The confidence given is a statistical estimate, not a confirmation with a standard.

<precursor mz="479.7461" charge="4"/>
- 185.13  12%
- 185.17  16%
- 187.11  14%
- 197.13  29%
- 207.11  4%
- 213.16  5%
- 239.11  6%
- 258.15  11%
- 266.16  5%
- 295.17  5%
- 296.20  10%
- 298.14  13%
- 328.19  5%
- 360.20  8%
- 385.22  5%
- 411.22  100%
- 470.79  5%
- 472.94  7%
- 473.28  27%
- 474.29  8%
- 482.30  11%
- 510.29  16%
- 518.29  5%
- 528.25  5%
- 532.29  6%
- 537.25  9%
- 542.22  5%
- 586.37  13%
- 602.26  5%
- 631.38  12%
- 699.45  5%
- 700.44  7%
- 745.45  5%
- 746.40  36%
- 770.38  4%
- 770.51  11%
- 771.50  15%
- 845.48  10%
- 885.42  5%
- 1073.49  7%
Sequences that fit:
  [Delta:H(2)C(2)]-LGVDVYAVSTDTHFTHK - 90%
Precursor error: +4.0 ppm
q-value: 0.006
Fragment matches: 411.22: b4; 197.13: b2; 510.29: b5; 482.30: a5; 258.15: int. AVS; 296.20: b3; 537.25: y9²⁺; 532.29: y4; 385.22: y3; 885.42: y7; 528.25: y9-H2O²⁺; 266.16: y2-H2O

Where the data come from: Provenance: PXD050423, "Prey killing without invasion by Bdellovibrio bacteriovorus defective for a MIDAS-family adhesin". Experimental condition: organism: Escherichia coli prey with Bdellovibrio bacteriovorus predator; strain: B. bacteriovorus HD100 Δbd0875 on E. coli S17-1; material: empty bdelloplasts enriched by Percoll gradient; genotype: predator deletion of bd0875 (MIDAS adhesin). For digestion, trypsin was used. The instrument in this experiment was Q Exactive; ions were fragmented by HCD.